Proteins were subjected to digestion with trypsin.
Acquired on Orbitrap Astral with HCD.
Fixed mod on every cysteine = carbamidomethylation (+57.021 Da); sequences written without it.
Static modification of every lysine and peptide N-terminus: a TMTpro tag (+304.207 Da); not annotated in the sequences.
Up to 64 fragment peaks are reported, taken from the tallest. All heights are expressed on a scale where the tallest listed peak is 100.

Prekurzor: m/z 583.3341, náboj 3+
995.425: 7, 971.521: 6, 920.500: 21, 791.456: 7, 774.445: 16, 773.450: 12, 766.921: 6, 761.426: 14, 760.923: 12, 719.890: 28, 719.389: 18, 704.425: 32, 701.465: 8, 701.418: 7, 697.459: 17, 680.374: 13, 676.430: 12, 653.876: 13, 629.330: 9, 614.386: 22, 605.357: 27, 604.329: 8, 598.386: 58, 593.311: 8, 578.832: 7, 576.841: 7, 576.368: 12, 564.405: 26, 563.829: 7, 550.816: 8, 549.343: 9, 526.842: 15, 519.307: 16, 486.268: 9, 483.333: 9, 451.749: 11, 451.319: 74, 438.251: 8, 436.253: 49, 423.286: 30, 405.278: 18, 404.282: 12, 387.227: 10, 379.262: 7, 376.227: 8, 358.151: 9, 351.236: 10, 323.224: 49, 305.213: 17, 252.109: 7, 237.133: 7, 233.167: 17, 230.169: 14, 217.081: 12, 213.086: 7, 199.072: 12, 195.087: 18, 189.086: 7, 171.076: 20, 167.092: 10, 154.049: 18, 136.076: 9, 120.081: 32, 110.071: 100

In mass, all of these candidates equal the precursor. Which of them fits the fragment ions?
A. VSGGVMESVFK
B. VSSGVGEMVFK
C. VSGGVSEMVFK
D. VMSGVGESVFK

The answer is C, VSGGVSEMVFK.

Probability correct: 99%
Marked peaks: y1 (451.319), y2 (598.386), Imm-F (120.081), b5 (704.425), b4 (605.357), b7 (920.500), whole tag (305.213), y3 (697.459), b1 (404.282), b6-H2O (773.450), a5 (676.430), b6 (791.456)